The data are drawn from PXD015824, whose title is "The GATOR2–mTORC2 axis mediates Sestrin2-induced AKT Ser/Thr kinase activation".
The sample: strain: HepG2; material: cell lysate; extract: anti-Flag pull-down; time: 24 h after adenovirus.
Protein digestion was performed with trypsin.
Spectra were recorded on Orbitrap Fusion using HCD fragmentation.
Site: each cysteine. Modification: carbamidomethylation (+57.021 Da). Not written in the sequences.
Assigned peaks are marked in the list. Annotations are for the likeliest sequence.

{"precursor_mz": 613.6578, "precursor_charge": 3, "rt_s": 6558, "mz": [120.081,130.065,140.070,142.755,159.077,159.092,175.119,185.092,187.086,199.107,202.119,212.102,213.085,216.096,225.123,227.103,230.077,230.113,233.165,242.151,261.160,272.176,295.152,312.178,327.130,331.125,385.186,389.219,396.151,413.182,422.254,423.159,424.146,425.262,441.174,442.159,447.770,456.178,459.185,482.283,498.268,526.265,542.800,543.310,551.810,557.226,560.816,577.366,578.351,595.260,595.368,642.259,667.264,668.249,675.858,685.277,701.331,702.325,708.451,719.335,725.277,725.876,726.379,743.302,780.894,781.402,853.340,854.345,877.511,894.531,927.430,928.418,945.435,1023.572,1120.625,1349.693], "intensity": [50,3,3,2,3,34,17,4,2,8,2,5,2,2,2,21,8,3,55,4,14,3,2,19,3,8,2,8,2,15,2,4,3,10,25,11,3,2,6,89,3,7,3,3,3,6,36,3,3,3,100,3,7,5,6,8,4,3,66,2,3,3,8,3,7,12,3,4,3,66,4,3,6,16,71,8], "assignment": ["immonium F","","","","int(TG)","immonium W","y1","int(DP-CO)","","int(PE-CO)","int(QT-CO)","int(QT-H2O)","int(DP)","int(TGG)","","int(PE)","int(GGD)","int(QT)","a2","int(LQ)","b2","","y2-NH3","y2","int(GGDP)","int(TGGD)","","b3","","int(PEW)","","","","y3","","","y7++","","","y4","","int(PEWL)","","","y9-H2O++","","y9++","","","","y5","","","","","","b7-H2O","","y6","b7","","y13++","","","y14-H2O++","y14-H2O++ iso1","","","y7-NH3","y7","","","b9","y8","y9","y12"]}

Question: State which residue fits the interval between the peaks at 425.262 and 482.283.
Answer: Peak-to-peak difference 57.021; matches glycine (G), residue mass 57.021.

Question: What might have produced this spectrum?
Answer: FLQTGGDPEWLLGLHR
How sure: 0.99

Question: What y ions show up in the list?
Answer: y1, y2, y3, y4, y5, y6, y7, y8, y9, y12 and y13.